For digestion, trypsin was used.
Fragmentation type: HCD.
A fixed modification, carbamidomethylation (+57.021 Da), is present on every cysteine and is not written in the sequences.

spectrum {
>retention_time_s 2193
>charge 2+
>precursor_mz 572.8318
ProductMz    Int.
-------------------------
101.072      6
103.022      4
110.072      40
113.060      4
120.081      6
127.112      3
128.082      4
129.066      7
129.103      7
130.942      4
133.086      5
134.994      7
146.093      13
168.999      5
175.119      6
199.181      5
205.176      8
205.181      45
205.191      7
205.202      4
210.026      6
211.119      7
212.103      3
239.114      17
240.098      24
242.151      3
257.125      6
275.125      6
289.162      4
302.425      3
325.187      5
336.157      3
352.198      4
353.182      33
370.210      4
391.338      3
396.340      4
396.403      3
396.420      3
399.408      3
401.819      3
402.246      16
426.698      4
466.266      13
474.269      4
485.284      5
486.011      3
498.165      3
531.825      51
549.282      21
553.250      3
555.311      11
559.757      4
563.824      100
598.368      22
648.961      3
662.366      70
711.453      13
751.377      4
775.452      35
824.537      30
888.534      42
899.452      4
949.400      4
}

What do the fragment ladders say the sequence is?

Precursor neutral mass is 1143.649 Da (m/z 572.8318, charge state 2+).

Beginning at water plus a proton (19.018), read the y ions from the C-terminus:
y1 175.119: +156.101 = R
y2 289.162: +114.043 = N
y3 402.246: +113.084 = L/I
y4 549.282: +147.036 = M(+15.99)
y5 662.366: +113.084 = L/I
y6 775.452: +113.086 = L/I
y7 888.534: +113.082 = L/I
Subtract the last y ion from the whole peptide (MH+): 256.12 = a gap consistent with Q + Q

b-ion series, N-terminus onward, starting at 1.007 (a proton):
b2 257.125: +256.118 = a gap consistent with Q + Q
b3 370.210: +113.085 = L/I

From these steps alone: {256.118}LLLM[+15.9949]LNR. Each L may be isoleucine.

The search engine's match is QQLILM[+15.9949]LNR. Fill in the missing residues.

- QQ: calculated 256.117, observed 256.118
Calculated mass 1143.643 Da; observed 1143.649 Da.

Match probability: 99%
Peak annotations: 101.072 a_1 | 175.119 y_1 | 239.114 b_2-H2O | 240.098 b_2-NH3 | 242.151 int(QL) | 257.125 b_2 | 289.162 y_2 | 352.198 b_3-H2O | 353.182 b_3-NH3 | 370.210 b_3 | 402.246 y_3 | 466.266 b_4-NH3 | 485.284 y_4-CH4SO | 549.282 y_4 | 563.824 prec-H2O++ | 598.368 y_5-CH4SO | 662.366 y_5 | 711.453 y_6-CH4SO | 775.452 y_6 | 824.537 y_7-CH4SO | 888.534 y_7